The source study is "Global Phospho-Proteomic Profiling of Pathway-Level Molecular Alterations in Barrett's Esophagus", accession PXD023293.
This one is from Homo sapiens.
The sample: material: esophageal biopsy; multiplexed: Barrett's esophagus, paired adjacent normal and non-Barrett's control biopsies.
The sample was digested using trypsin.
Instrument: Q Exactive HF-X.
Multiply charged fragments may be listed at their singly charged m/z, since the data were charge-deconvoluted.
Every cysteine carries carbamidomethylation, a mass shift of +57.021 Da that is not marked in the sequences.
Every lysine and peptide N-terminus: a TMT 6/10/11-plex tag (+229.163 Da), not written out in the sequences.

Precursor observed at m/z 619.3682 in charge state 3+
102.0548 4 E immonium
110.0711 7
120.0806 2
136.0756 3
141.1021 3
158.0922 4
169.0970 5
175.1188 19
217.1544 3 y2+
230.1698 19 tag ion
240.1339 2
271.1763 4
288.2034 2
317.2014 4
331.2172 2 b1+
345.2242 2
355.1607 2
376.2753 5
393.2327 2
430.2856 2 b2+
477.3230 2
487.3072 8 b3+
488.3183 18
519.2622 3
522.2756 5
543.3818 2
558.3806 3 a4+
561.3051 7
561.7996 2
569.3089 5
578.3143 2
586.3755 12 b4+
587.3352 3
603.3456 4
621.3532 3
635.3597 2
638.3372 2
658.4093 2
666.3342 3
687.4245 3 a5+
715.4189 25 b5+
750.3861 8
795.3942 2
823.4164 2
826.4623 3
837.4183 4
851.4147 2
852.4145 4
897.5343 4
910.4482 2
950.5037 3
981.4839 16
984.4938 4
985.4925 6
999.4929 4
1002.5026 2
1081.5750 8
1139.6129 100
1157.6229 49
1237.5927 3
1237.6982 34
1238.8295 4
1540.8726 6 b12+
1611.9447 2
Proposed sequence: TVGVEPAADGKGVVV, 0.80
Precursor neutral mass: 1855.083 Da